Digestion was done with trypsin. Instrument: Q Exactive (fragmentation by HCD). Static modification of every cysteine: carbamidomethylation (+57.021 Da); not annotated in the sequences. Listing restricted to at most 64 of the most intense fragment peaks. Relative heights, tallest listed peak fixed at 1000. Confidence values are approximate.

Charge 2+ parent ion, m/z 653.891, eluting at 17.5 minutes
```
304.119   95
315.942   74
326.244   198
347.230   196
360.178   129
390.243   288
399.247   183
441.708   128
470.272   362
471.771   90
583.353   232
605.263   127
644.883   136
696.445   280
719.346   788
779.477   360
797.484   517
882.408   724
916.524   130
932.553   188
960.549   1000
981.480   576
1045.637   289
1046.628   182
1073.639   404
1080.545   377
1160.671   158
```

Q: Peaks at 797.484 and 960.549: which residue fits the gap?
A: Gap of 163.065 observed, consistent with residue mass 163.063 for tyrosine (Y).

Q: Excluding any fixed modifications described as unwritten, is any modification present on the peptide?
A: None to report.

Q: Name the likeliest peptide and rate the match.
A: RVVDLITYISK
Estimated confidence: 99%
Competing matches: none

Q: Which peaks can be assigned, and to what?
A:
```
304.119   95 none
315.942   74 none
326.244   198 none
347.230   196 y3
360.178   129 none
390.243   288 b7-H2O^2
399.247   183 b7^2
441.708   128 none
470.272   362 b4
471.771   90 b8-H2O^2
583.353   232 b5
605.263   127 none
644.883   136 precursor-H2O^2
696.445   280 b6
719.346   788 none
779.477   360 b7-H2O
797.484   517 b7
882.408   724 none
916.524   130 none
932.553   188 a8
960.549   1000 b8
981.480   576 none
1045.637   289 a9
1046.628   182 none
1073.639   404 b9
1080.545   377 none
1160.671   158 b10
```

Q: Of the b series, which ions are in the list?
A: b4, b5, b6, b7, b8, b9 and b10.